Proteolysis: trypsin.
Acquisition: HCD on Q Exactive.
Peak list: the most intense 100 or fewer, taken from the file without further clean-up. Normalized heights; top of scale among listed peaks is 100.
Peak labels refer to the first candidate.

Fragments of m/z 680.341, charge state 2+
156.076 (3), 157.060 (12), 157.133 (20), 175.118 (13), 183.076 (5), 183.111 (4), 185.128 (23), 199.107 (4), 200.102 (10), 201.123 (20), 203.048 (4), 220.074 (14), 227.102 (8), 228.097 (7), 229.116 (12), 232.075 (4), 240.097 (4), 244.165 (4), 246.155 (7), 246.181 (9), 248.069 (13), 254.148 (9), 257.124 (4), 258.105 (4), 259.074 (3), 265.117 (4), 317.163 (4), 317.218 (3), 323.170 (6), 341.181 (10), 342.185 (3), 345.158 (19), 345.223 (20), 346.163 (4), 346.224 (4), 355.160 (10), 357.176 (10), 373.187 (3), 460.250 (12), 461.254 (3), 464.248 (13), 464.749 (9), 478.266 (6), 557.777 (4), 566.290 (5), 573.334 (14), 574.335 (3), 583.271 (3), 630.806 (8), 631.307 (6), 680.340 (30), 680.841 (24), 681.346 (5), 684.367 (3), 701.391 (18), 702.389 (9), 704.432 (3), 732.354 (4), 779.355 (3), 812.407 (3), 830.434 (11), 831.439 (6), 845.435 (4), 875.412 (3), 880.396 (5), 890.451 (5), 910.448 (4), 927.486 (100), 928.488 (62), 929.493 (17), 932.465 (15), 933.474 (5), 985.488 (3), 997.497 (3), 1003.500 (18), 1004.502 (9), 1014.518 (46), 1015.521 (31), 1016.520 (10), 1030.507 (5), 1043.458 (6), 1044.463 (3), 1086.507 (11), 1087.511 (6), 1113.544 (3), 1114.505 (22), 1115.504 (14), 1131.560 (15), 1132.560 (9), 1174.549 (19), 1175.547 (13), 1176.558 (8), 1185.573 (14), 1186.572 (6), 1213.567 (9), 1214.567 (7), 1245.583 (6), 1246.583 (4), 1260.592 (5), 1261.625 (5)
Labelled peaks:
a2	201.123
b2	229.116
y2	246.181
y3	317.218
b3	357.176
y10-NH3^2	557.777
y10^2	566.290
y11^2	630.806
y11^2 iso1	631.307
prec^2	680.340
prec^2 iso1	680.841
prec^2 iso2	681.346
y6	732.354
b7	779.355
y7	845.435
b8	880.396
y8	932.465
y8 iso1	933.474
y9-H2O	985.488
y9	1003.500
y9 iso1	1004.502
b9	1043.458
b9 iso1	1044.463
a10	1086.507
a10 iso1	1087.511
y10-H2O	1113.544
b10	1114.505
b10 iso1	1115.504
y10	1131.560
y10 iso1	1132.560
a11	1185.573
a11 iso1	1186.572
b11	1213.567
b11 iso1	1214.567
y11	1260.592
Rank 1: VEQASIETYAVK with a sodium ion in place of a proton (+21.982 Da) (unlocalised)
Match confidence: highly likely
Other contenders: -
Observed mass: 1358.667 Da